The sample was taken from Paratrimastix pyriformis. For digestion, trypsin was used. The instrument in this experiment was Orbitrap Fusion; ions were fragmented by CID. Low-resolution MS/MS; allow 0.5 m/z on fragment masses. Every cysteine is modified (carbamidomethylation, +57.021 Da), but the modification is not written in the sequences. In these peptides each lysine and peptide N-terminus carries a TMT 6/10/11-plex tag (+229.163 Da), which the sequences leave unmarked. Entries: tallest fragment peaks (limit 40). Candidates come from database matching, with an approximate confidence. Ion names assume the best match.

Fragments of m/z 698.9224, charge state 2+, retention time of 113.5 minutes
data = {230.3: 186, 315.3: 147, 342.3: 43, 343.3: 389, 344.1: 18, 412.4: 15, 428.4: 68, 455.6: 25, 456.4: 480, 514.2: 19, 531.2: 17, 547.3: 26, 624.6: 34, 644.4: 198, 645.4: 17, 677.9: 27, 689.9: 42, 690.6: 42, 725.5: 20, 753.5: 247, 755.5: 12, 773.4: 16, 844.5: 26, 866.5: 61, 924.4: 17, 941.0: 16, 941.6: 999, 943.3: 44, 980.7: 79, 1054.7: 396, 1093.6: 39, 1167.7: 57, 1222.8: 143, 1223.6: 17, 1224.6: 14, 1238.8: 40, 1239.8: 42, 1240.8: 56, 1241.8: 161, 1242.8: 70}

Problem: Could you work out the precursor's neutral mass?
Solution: 1395.830 Da; that is (m/z − 1.00728) times 2.

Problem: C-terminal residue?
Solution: Arginine, R.

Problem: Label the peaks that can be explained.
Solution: [(315.3, "a_1+"), (343.3, "b_1+"), (428.4, "a_2+"), (456.4, "b_2+"), (624.6, "b_4+"), (644.4, "y_5+"), (645.4, "y_5+ isotope"), (689.9, "prec-H2O++"), (753.5, "b_5+"), (844.5, "y_7+"), (866.5, "b_6+"), (941.6, "y_8+"), (980.7, "b_7+"), (1054.7, "y_9+"), (1093.6, "b_8+"), (1222.8, "b_9+")]

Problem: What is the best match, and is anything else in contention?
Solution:
1. IIPAEINLER [0.99]

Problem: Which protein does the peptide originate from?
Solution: DNA-directed RNA polymerase subunit (PAPYR_1390, A0ABQ8USU9), residues 593 to 602.

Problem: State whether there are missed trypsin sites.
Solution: Count: 0.